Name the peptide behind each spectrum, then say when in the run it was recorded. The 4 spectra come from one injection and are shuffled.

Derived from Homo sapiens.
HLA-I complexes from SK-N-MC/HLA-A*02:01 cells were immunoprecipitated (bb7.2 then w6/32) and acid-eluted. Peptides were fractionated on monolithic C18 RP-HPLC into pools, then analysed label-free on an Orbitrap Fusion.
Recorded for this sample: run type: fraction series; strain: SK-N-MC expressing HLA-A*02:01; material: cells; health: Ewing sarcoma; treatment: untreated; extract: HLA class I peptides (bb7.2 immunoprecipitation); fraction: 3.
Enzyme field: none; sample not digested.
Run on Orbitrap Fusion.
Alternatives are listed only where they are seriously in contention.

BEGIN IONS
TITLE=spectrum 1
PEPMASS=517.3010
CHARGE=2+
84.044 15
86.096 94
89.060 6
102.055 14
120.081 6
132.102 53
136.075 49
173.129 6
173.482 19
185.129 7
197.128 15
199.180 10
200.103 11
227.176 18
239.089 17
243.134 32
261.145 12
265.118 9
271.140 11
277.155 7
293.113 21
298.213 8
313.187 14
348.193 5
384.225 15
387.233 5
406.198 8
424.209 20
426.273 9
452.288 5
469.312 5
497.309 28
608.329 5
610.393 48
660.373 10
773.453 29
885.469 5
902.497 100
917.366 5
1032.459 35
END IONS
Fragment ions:
ion	m/z
y1 +L	132.102
y2 +E	261.145
y3 +Y	424.209
y5 +AL	608.329
b2 +IL	227.176
b3 +A	298.213
b4 +Q	426.273
b5 +A	497.309
b6 +L	610.393
b7 +Y	773.453
b8 +E	902.497
y2-H2O	243.134
y3-H2O	406.198
b8-NH3	885.469
a2	199.180
a5	469.312
int(LA)	185.129
int(AQ)	200.103
int(YE-CO)	265.118
int(AQA)	271.140
int(LY)	277.155
int(YE)	293.113
int(LAQ)	313.187
int(ALY)	348.193
int(LAQA)	384.225
immonium E-H2O	84.044
immonium L/I	86.096
immonium E	102.055
immonium Y	136.075
Candidate: ILAQALYEL [near certain, 99%]
Eluted at 96.6 min

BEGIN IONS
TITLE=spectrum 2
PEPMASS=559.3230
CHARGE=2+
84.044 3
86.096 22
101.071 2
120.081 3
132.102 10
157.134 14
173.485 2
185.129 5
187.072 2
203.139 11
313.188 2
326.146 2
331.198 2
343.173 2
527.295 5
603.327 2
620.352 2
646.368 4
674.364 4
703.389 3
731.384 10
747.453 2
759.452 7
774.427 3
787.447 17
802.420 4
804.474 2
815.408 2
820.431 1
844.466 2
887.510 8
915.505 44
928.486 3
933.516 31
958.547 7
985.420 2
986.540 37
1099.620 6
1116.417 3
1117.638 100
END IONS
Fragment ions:
ion	m/z
y1 +L	132.102
y2 +A	203.139
y3 +Q	331.198
y6 +RFL	747.453
y8 +GE	933.516
b2 +AL	185.129
b5 +GER	527.295
b6 +F	674.364
b7 +L	787.447
b8 +Q	915.505
b9 +A	986.540
y3-H2O	313.188
a2	157.134
a6	646.368
a7	759.452
a8	887.510
a9	958.547
parent	1117.638
int(GE)	187.072
int(GER)	343.173
immonium E-H2O	84.044
immonium L/I	86.096
immonium Q	101.071
immonium F	120.081
Candidate: ALGERFLQAL [near certain, 99%]
Eluted at 88.2 min

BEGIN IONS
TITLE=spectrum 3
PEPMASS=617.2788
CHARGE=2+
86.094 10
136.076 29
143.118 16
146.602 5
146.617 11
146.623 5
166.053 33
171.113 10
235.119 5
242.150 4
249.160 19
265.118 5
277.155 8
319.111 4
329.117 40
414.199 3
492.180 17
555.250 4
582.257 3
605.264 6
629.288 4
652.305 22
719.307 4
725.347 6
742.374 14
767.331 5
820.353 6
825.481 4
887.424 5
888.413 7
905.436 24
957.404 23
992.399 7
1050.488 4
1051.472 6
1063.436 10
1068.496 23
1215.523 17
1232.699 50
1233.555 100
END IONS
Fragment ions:
ion	m/z
y1 +M(ox)	166.053
y2 +Y	329.117
y3 +Y	492.180
y4 +L	605.264
y5 +N	719.307
y6 +T	820.353
y8 +GD	992.399
y9 +A	1063.436
b2 +GL	171.113
b3 +A	242.150
b5 +GD	414.199
b7 +TN	629.288
b8 +L	742.374
b9 +Y	905.436
b10 +Y	1068.496
y2-CH4SO	265.118
b8-NH3	725.347
b9-H2O	887.424
b9-NH3	888.413
b10-H2O	1050.488
b10-NH3	1051.472
a2	143.118
int(LY-CO)	249.160
int(LY)	277.155
immonium L/I	86.094
immonium Y	136.076
Candidate: GLAGDTNLYYM(ox) [near certain, 99%]
Eluted at 68.1 min

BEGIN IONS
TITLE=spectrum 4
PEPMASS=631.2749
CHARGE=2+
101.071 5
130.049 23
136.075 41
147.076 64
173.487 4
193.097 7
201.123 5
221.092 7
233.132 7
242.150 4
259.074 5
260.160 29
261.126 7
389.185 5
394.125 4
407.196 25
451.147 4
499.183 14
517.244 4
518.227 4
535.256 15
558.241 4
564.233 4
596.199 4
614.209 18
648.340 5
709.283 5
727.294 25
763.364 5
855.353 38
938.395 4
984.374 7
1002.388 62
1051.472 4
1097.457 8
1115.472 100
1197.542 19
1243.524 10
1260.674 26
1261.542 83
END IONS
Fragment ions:
ion	m/z
y1 +Q	147.076
y2 +L	260.160
y3 +M(ox)	407.196
y4 +Q	535.256
y5 +L	648.340
y6 +D	763.364
b2 +YG	221.092
b4 +YD	499.183
b5 +D	614.209
b6 +L	727.294
b7 +Q	855.353
b8 +M(ox)	1002.388
b9 +L	1115.472
y1-NH3	130.049
y2-H2O	242.150
y3-H2O	389.185
y4-H2O	517.244
y4-NH3	518.227
b5-H2O	596.199
b6-H2O	709.283
b8-CH4SO	938.395
b8-H2O	984.374
b9-CH4SO	1051.472
b9-H2O	1097.457
a2	193.097
parent	1261.542
int(M(ox)L-CO)	233.132
int(M(ox)L)	261.126
int(YDD)	394.125
int(GYDD)	451.147
immonium Q	101.071
immonium Y	136.075
Candidate: YGYDDLQM(ox)LQ [near certain, 99%]
Eluted at 72.3 min